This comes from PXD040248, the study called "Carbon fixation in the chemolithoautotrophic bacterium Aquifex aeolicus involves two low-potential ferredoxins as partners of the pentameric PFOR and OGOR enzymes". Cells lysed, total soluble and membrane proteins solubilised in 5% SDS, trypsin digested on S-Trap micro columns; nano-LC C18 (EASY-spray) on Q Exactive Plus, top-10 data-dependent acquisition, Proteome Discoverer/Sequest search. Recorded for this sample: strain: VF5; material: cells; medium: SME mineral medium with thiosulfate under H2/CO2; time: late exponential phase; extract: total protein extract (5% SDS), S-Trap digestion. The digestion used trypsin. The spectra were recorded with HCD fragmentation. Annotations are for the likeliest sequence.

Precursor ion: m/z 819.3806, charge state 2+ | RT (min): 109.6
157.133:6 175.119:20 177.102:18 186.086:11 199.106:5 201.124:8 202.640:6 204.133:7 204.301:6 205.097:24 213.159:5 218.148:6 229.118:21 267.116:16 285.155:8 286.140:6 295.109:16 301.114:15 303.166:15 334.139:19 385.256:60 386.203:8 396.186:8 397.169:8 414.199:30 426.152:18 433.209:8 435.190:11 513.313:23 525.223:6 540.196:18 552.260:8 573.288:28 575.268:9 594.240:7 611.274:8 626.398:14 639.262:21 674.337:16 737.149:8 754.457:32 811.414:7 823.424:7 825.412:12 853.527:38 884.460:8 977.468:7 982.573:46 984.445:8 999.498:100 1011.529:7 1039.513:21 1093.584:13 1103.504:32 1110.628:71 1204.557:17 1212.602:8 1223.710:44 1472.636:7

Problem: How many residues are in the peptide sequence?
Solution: Number of residues: 14.

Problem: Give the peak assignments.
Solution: {"y9": 999.498, "y5": 573.288, "b5": 639.262, "b3": 426.152, "b4": 540.196, "y6": 674.337, "b2": 295.109, "a2": 267.116, "b5-CH4SO": 575.268, "y2-NH3": 201.124, "y11": 1212.602, "y2": 218.148}

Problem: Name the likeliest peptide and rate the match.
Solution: M[Oxidation]FMNVPEVTPEEAK
Match confidence: 95%
Other candidates: MFM[Oxidation]NVPEVTPEEAK - 5%
Likely also present: LDGQLQEVQLQPIR, charge 2, m/z 818.95; its peaks: y1 175.119, b2 229.118, b3 286.140, y3 385.256, b4 414.199, y4 513.313, y5 626.398, y6 754.457, y7 853.527, y8 982.573, y9 1110.628, y10 1223.710